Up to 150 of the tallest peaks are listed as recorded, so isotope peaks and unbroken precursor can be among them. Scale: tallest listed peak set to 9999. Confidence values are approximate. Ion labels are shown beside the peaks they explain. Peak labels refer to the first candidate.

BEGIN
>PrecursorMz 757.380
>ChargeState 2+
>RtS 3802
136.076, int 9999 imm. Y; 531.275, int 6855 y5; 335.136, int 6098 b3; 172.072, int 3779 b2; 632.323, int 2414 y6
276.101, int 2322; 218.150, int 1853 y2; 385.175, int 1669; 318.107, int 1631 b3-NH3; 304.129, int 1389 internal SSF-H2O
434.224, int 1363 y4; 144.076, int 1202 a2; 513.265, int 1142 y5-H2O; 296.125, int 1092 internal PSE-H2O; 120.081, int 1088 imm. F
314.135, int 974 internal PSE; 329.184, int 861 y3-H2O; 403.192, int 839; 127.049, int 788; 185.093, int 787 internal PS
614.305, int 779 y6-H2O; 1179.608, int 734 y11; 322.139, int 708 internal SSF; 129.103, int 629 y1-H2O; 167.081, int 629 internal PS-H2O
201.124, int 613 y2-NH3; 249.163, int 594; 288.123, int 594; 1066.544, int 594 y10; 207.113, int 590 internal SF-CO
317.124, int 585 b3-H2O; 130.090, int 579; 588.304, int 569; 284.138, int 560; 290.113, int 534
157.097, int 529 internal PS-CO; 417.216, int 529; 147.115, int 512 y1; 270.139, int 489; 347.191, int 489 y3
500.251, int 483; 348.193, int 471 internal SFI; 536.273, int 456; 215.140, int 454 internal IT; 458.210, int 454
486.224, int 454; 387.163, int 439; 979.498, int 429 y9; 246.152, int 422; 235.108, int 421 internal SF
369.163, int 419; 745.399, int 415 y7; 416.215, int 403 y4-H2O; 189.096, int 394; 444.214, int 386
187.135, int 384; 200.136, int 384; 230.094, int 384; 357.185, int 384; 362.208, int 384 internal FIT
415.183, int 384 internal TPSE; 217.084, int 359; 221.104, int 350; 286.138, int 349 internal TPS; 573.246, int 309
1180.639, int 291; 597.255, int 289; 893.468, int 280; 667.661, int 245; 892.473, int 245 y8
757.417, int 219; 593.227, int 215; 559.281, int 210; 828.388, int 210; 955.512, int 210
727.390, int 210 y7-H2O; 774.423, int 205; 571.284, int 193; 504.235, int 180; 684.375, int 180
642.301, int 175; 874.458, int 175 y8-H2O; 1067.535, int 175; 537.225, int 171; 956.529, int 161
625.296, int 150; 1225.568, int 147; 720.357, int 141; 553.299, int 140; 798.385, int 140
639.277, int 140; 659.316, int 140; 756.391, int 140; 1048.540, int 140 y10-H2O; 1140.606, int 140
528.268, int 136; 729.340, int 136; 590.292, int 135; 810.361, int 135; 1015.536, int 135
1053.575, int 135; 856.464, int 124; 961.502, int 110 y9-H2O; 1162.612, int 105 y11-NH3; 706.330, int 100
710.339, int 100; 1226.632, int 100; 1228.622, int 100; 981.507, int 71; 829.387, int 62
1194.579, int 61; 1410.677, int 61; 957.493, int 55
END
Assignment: NGYISSFITPSEAK
Match probability: 99%
Runners-up: n/a
Chemical formula: C68H104N16O23
Calculated monoisotopic mass: 1512.7460 Da
Explained intensity: 70%
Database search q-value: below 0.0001
Species: Corynebacterium glutamicum
Neutral mass: 1512.745 Da
Order taken from the database: N1-G2

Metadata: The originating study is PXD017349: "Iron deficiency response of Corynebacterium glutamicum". Taxon: Corynebacterium glutamicum ATCC 13032. Sample details: strain: ATCC 13032; genotype: wild type; material: cells; medium: glucose minimal medium; time: late exponential phase; treatment: regular iron; dose: 36 µM iron. Proteolytic enzyme: trypsin. Spectrometer: TripleTOF 6600.